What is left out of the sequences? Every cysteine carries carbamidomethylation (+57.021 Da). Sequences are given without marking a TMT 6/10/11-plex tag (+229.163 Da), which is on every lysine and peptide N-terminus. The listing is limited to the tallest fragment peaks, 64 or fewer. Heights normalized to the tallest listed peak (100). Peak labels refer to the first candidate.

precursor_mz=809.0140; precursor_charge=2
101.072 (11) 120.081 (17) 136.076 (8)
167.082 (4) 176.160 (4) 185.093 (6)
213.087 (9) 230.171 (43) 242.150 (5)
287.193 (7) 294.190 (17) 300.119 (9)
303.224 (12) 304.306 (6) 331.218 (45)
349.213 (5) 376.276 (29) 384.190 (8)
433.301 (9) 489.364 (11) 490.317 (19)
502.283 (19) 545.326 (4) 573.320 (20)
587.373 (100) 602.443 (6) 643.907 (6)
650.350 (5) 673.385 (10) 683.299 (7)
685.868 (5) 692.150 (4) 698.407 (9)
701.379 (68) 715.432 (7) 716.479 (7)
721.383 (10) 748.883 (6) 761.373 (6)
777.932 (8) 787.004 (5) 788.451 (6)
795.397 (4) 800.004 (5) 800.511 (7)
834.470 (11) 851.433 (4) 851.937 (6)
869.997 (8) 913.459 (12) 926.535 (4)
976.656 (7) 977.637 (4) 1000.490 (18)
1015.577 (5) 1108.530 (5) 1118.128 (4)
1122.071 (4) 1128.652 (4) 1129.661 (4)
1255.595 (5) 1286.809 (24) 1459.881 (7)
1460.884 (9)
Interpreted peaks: {"376.28": "y1 +K", "489.36": "y2 +L", "602.44": "y3 +L", "716.48": "y4 +N", "976.66": "y6 +FL", "1286.81": "y10", "643.91": "y10^2+", "331.22": "b1 +T", "788.45": "b6", "1015.58": "b8 +LN", "1128.65": "b9 +L", "303.22": "a1", "800.00": "parent-H2O^2+", "800.51": "parent-NH3^2+", "120.08": "imm(F)", "230.17": "whole tag", "1129.66": "b9 iso1"}
Peptide matches:
#1 TPGGVFLNLLK	99%
Mods: only the fixed ones | Elemental formula: C71[13C]8H131N15[15N]2O18 | Calculated mass: 1616.0067 Da | Backbone bonds with an ion: 7 of 10 | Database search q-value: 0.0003 | Taxon: Rattus norvegicus | Stretches of unproven order: P2-V5

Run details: The sample was obtained from Rattus norvegicus. The protease used was trypsin. Instrument used: Q Exactive HF. Fragmentation used: HCD.